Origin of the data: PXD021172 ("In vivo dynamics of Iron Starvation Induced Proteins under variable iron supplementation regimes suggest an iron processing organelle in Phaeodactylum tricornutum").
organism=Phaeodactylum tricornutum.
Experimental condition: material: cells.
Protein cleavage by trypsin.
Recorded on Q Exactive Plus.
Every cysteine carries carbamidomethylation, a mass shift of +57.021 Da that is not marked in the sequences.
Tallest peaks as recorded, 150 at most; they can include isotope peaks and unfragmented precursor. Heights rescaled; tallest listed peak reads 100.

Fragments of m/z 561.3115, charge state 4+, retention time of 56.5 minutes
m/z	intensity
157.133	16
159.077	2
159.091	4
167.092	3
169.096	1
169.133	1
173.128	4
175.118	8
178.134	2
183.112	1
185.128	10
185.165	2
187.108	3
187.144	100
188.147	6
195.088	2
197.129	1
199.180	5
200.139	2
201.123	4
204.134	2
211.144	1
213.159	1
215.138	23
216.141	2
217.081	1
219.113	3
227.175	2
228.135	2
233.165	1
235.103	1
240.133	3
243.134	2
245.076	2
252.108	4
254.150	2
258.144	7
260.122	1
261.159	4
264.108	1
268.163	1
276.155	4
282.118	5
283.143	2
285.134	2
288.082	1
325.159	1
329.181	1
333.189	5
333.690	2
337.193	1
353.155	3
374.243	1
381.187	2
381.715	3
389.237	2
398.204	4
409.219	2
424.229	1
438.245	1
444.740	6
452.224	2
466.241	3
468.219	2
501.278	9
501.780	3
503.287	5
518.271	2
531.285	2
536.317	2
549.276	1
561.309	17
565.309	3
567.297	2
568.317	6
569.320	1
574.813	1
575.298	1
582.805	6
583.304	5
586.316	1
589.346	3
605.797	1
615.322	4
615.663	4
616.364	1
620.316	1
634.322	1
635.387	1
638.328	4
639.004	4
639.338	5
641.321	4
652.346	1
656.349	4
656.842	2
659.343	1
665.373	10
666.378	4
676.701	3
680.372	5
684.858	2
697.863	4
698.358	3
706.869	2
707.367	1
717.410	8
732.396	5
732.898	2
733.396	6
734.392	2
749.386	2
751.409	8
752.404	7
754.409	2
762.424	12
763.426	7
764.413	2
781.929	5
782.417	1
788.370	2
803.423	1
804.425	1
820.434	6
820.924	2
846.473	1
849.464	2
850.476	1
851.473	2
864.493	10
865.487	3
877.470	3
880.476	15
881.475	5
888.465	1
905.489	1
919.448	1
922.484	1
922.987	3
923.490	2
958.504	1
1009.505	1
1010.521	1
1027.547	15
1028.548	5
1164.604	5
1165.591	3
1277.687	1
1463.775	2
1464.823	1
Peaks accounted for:
a2: 187.144
b2: 215.138
precursor(4+): 561.309
internal LA-CO: 157.133
y7: 880.476
y8: 1027.547
internal LA: 185.128
y6: 717.410
y2-H2O: 258.144
a2 M+1: 188.147
y9(2+): 582.805
y12(2+): 732.396
y4: 503.287
y8 M+1: 1028.548
internal LL-CO: 199.180
y7 M+1: 881.475
y9: 1164.604
y13(2+): 781.929
y9(2+) M+1: 583.304
internal SGH: 282.118
y17(3+) M+1: 639.338
b7: 680.372
y17(3+): 639.004
y16(3+): 615.322
y2: 276.155
y18(3+): 676.701
internal ASGH: 353.155
internal GH-CO: 167.092
internal VS: 187.108
y12(2+) M+1: 732.898
internal LN: 228.135
internal SGHV: 381.187
y3: 389.237
b2 M+1: 216.141
y12: 1463.775
internal LL: 227.175
internal LE: 243.134
internal AS: 159.077
internal HF: 285.134
b14-H2O(2+): 754.409
internal GH: 195.088
internal VL-CO: 185.165
internal LN-CO: 200.139
internal TLN: 329.181
y10: 1277.687
internal SGH-H2O: 264.108
internal VS-H2O: 169.096
internal VL: 213.159
y16(2+): 922.484
y15(3+): 586.316
b2-H2O: 197.129
y8-NH3: 1010.521
y5: 616.364
Leading candidate: TLLASGHVSVLHFYTLNLEK (confidence 99%)
Modified residues: none | Formula: C104H164N26O29 | Theoretical neutral mass: 2241.2158 Da | Error: +0.5 ppm | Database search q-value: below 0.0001 | From protein: Uncharacterized protein (PHATRDRAFT_30471, B7GB47) | Measured neutral mass: 2241.217 Da